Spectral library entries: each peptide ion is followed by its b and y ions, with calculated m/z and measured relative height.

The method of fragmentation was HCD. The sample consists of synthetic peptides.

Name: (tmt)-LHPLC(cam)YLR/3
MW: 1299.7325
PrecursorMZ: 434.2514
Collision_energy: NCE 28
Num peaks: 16
175.119 80 y1
240.660 150 b2^2
288.203 30 y2
289.187 90 b3^2
306.152 10 y4^2
343.254 360 b1
345.729 80 b4^2
411.221 929 y6^2
425.744 80 b5^2
451.266 120 y3
479.750 10 y7^2
480.313 999 b2
507.276 30 b6^2
611.297 629 y4
724.381 200 y5
821.434 110 y6

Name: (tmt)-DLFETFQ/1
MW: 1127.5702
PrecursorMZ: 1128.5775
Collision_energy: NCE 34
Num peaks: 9
147.076 70 y1
294.145 60 y2
345.197 999 b1
395.193 10 y3
458.281 789 b2
605.350 679 b3
734.392 969 b4
835.440 509 b5
982.508 140 b6

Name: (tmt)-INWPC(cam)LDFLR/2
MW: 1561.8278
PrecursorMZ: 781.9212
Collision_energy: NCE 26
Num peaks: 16
175.119 320 y1
288.203 20 y2
343.254 450 b1
435.271 999 y3
457.297 270 b2
550.298 50 y4
643.377 500 b3
663.382 30 y5
900.460 60 b5
920.466 410 y7
1013.544 60 b6
1106.545 150 y8
1128.571 769 b7
1220.588 390 y9
1275.639 110 b8
1388.723 140 b9

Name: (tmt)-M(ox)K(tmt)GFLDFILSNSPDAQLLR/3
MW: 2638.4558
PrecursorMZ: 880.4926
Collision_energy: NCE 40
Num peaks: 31
175.119 360 y1
288.203 60 y2
377.206 20 b1
396.246 20 b3^2
401.287 70 y3
406.735 40 y7^2
469.780 60 b4^2
529.346 70 y4
583.836 789 b6^2
600.383 999 y5
657.370 310 b7^2
713.912 120 b8^2
715.410 110 y6
770.454 50 b9^2
791.485 20 b3
812.462 380 y7
813.970 10 b10^2
899.495 220 y8
938.553 20 b4
1013.537 250 y9
1020.547 20 b14^2
1051.637 10 b5
1100.569 569 y10
1132.136 20 y18^2
1166.664 50 b6
1213.654 430 y11
1313.733 30 b7
1326.738 80 y12
1473.806 120 y13
1588.833 40 y14
1701.917 20 y15

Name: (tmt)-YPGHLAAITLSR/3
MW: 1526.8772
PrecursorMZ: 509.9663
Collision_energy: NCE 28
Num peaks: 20
175.119 30 y1
262.151 20 y2
342.687 999 b4^2
375.235 30 y3
393.234 30 b1
399.229 410 b5^2
422.766 10 y8^2
434.748 390 b6^2
470.266 270 b7^2
476.283 180 y4
491.296 30 y9^2
526.808 40 b8^2
547.308 330 b3
568.333 50 y11^2
577.332 20 b9^2
589.367 170 y5
660.404 330 y6
684.367 200 b4
731.441 549 y7
844.525 160 y8

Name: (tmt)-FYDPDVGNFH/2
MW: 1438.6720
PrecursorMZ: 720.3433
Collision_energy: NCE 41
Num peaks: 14
156.077 699 y1
303.145 110 y2
377.239 260 b1
417.188 10 y3
474.210 40 y4
540.302 150 b2
573.278 20 y5
655.329 999 b3
752.382 10 b4
785.358 20 y7
867.409 480 b5
966.477 30 b6
1023.498 50 b7
1137.541 30 b8

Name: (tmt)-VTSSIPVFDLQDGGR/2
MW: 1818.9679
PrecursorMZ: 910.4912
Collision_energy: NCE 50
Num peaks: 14
175.119 519 y1
232.140 60 y2
289.162 999 y3
329.239 579 b1
404.189 70 y4
430.286 360 b2
517.318 430 b3
532.247 20 y5
604.350 529 b4
645.331 180 y6
717.434 140 b5
760.358 10 y7
907.427 10 y8
913.556 10 b7

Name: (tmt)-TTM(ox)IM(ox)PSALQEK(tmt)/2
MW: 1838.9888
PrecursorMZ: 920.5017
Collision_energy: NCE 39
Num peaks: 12
331.218 639 b1
376.276 999 y1
432.266 669 b2
505.318 619 y2
579.301 400 b3
633.377 609 y3
692.385 250 b4
746.461 380 y4
817.498 300 y5
839.420 90 b5
904.530 110 y6
1001.583 959 y7